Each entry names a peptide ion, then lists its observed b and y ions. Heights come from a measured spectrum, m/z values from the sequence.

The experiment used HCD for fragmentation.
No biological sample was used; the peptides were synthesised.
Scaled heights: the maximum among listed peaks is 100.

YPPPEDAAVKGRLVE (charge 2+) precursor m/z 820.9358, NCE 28
261.123|28% b2
358.176|4% b3
573.336|4% y5
642.351|8% y12²⁺
690.878|100% y13²⁺
697.875|1% b13²⁺
699.298|3% b6
701.430|3% y6
739.404|66% y14²⁺
747.409|6% b14²⁺
800.499|2% y7
871.536|2% y8
942.573|6% y9
1057.600|2% y10
1283.695|9% y12
1380.748|43% y13

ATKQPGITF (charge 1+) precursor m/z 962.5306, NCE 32
166.086|2% y1
267.134|10% y2
301.187|10% b3
429.246|49% b4
534.292|100% y5
662.351|4% y6
696.404|16% b7
790.446|4% y7
797.452|6% b8

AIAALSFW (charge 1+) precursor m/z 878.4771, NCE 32
185.128|23% b2
205.097|19% y1
256.166|94% b3
327.203|100% b4
352.166|23% y2
439.198|3% y3
440.287|11% b5
527.319|9% b6
552.282|3% y4

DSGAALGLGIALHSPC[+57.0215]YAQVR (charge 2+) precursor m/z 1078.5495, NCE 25
821.430|25% y15²⁺
893.430|75% y7
980.462|100% y8
1021.036|75% y20²⁺
1117.521|100% y9
1176.637|50% b13
1230.605|50% y10
1263.669|50% b14
1301.642|75% y11
1471.747|50% y13
1641.853|25% y15